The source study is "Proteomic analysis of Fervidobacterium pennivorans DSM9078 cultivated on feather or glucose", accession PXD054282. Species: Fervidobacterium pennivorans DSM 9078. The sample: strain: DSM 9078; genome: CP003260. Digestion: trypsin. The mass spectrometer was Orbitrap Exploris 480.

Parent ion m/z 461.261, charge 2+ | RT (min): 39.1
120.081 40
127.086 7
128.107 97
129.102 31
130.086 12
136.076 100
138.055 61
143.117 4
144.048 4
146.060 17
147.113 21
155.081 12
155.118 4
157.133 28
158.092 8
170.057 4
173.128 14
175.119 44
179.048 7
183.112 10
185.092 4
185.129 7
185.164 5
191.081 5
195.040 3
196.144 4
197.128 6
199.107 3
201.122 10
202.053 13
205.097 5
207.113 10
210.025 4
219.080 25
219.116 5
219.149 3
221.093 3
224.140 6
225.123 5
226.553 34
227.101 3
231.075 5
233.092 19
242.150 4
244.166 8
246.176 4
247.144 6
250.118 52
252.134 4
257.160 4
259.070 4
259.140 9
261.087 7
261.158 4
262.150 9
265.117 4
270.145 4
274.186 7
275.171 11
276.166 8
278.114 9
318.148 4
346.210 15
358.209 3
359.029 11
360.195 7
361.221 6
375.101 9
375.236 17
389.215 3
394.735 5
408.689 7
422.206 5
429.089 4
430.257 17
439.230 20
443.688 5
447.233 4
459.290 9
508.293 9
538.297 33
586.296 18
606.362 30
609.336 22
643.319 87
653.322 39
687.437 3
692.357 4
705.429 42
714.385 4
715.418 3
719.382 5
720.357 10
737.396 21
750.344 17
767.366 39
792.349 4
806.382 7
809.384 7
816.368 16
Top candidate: ALQTFVSR
Est. probability: 90%
Mods: none | Molecular formula: C41H68N12O12 | Calculated monoisotopic mass: 920.5080 Da | Cleavages seen: 6 of 7 | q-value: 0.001 | Measured neutral mass: 920.507 Da | Residues the ladder does not order: A1-L2
Assignments: 175.119 y1, 120.081 immonium F, 157.133 a2, 609.336 y5, 737.396 y6, 508.293 y4, 262.150 y2, 158.092 y1-NH3, 185.129 b2, 360.195 y6-H2O(2+), 361.221 y3, 719.382 y6-H2O
Further peaks fit a co-eluting peptide: AM(ox)VFLAGAK (2+, m/z 462.25): 147.113 y1, 219.080 b2, 275.171 y3, 318.148 b3, 346.210 y4, 606.362 y6, 705.429 y7